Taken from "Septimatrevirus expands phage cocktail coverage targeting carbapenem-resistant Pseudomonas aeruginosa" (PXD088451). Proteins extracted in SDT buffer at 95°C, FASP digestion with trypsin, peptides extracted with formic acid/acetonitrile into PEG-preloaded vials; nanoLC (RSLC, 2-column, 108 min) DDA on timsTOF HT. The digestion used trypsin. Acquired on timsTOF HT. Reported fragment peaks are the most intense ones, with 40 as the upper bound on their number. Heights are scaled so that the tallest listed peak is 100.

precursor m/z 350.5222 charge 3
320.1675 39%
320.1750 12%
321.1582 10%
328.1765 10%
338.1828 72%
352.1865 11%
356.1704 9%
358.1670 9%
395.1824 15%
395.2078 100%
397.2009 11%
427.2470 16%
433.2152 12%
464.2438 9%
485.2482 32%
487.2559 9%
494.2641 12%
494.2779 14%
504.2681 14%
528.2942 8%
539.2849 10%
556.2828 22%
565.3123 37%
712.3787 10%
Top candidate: SLHFAVGYR
Estimated confidence: 0.98
Close rivals: none
Mods: none
Theoretical neutral mass: 1048.5454 Da
Precursor error: -0.6 ppm
Cleavages seen: 5 of 8
Precursor neutral mass: 1048.545 Da
Specificity: one end was not made by the enzyme
Order not fixed by the main ion series: S1-H3, Y8-R9
Annotated peaks: y3 (395.2078), y4 (494.2779), y5 (565.3123), b3 (338.1828), b4 (485.2482), b5 (556.2828), b6++ (328.1765), b7 (712.3787), y2-NH3 (321.1582), b3-H2O (320.1750), a5 (528.2942), int(HFA) (356.1704)